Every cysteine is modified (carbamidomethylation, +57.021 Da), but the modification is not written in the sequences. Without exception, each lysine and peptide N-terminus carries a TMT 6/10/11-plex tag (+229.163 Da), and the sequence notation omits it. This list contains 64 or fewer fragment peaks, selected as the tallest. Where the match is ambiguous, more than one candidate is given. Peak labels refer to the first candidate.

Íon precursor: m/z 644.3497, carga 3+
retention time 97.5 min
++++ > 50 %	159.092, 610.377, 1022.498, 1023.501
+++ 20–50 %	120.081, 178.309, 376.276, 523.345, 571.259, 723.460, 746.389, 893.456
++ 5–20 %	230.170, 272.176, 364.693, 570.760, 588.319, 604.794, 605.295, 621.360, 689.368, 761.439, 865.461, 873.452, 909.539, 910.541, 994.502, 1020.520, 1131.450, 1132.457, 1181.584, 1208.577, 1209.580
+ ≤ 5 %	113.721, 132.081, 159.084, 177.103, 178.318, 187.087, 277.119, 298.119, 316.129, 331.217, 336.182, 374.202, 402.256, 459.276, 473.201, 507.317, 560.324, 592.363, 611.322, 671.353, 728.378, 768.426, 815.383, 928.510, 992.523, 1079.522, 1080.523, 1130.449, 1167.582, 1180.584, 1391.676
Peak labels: 120.081: imm F, 159.092: imm W, 230.170: whole tag, 277.119: int(FE), 298.119: int(EW-H2O), 316.129: int(EW), 331.217: b1, 376.276: y1, 402.256: b2, 459.276: b3, 523.345: y2, 560.324: a4, 588.319: b4, 592.363: y3-H2O, 610.377: y3, 671.353: b5-H2O, 689.368: b5, 723.460: y4, 728.378: b6-H2O, 746.389: b6, 865.461: a7, 893.456: b7, 909.539: y5, 910.541: y5 isotope, 994.502: a8, 1022.498: b8, 1023.501: b8 isotope, 1180.584: a9, 1208.577: b9
Suggested sequence: TAGETGFEWISFK
Assignment confidence: 99%
Lower-ranked matches: none
Modifications: only the fixed ones
Formula: C85[13C]8H137N17[15N]2O25
Calculated monoisotopic mass: 1930.0242 Da
Precursor mass error: +1.6 ppm
Explained intensity: 75%

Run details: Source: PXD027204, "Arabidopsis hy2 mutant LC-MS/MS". The sample was taken from Arabidopsis thaliana. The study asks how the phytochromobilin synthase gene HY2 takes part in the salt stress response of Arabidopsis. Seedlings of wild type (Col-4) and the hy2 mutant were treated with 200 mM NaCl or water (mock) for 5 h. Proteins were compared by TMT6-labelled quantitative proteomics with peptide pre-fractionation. The proteins underwent trypsin digestion. Instrument and fragmentation method: Orbitrap Fusion Lumos, HCD.